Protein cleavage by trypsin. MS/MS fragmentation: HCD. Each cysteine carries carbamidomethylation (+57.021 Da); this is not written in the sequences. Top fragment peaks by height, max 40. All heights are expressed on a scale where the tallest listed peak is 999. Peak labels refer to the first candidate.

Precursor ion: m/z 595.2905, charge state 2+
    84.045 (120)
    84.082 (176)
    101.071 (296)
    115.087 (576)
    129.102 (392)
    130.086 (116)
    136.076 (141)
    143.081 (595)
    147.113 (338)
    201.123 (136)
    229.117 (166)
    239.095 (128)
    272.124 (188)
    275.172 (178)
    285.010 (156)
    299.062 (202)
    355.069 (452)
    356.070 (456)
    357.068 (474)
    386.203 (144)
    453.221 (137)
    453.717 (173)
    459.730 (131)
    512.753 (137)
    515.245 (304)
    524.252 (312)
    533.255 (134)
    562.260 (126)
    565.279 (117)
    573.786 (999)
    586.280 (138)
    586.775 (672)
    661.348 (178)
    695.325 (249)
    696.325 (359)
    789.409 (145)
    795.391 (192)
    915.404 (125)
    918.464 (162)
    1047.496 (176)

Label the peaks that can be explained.
ion	m/z
immonium E-H2O	84.045
immonium K-NH3	84.082
immonium Q	101.071
a1	115.087
y1-H2O	129.102
y1-NH3	130.086
b1	143.081
y1	147.113
b2	272.124
y2	275.172
y3-H2O	386.203
y7^2	459.730
y4-H2O	515.245
y8^2	524.252
y4	533.255
precursor-H2O^2	586.280
precursor-NH3^2	586.775
y5	661.348
y6	789.409
b7	915.404
y8	1047.496

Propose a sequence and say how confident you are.
[Carbamyl]-VEEQKEEQK
Probability correct: 99%

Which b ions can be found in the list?
b1, b2 and b7.

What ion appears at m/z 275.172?
The ion observed at m/z 275.172 is y2. It represents the last 2 residues (QK), charge 1+.